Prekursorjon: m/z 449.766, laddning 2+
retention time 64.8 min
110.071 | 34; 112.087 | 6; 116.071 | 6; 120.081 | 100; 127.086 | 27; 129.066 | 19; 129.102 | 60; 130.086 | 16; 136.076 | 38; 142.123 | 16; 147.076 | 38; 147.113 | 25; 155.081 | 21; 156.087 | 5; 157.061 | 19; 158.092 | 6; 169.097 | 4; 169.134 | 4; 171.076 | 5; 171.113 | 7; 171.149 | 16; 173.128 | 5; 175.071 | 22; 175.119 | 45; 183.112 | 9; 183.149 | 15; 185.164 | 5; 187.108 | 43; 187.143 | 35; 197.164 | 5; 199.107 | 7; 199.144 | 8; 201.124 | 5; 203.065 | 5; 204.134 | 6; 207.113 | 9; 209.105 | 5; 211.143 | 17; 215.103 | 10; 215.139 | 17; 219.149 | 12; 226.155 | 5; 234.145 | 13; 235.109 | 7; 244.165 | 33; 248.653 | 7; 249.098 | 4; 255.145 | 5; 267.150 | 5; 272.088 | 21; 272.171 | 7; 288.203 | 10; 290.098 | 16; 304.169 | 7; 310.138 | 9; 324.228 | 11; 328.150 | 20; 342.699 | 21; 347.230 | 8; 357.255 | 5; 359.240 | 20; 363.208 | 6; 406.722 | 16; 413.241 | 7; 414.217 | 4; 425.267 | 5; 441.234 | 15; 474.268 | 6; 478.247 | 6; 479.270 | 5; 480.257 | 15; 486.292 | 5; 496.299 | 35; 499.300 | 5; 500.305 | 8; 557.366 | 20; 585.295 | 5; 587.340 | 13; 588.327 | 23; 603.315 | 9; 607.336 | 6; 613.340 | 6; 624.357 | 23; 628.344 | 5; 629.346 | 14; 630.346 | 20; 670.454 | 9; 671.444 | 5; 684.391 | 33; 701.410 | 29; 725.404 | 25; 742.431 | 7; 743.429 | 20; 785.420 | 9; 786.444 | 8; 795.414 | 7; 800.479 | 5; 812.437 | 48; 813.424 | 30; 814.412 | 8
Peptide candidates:
1) ITPTELPK, 0.90
Modified residues: none | Molecular formula: C41H71N9O13 | Intensity explained: 18% | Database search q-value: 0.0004 | Species: Mus musculus | Neutral mass: 897.517 Da
Interpreted peaks:
* 129.102 = y1-H2O
* 130.086 = y1-NH3
* 147.113 = y1
* 187.143 = a2
* 215.139 = b2
* 226.155 = y2-H2O
* 244.165 = y2
* 342.699 = y6²⁺
* 413.241 = b4
* 486.292 = y4
* 587.340 = y5
* 684.391 = y6
Likely co-fragmented peptide: SSDVFSTQHALR/3 at m/z 449.89, with b2 175.071, y1 175.119, y2 288.203, b3 290.098, y3 359.240, y4 496.299, y5 624.357, y6 725.404, y7 812.437

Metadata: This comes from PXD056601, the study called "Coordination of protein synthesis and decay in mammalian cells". Organism of origin: Mus musculus. Peptides were generated by digestion with trypsin. Precursors were fragmented using HCD; instrument: Orbitrap Exploris 480.